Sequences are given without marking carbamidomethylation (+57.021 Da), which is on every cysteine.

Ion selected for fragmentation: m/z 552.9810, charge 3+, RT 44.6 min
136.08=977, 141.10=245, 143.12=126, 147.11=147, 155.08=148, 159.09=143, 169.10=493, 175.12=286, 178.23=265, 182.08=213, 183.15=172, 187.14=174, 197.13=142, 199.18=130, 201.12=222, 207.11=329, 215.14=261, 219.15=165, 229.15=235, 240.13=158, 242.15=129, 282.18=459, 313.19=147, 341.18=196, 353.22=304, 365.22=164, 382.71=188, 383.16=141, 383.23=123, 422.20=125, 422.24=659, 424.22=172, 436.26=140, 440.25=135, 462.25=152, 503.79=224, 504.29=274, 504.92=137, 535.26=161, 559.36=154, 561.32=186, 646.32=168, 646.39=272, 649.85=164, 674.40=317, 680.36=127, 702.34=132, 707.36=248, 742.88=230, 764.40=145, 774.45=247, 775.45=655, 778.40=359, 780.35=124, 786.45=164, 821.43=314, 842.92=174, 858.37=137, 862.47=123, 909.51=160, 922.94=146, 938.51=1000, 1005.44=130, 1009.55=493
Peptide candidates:
* ELAQLVTQQSSLIAR (confidence 0.90)
Elemental formula: C71H125N21O24
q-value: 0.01
From protein: Angiopoietin-related protein 6 (ANGPTL6, Q8NI99)
Matched peaks: 175.12 (y1); 559.36 (y5); 646.39 (y6); 774.45 (y7); 424.22 (b4-H2O); 215.14 (a2)

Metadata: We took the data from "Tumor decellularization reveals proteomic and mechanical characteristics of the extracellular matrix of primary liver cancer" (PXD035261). The sample comes from Homo sapiens. Cleavage enzyme: trypsin. Spectra were acquired by HCD fragmentation; the instrument was Orbitrap Fusion Lumos.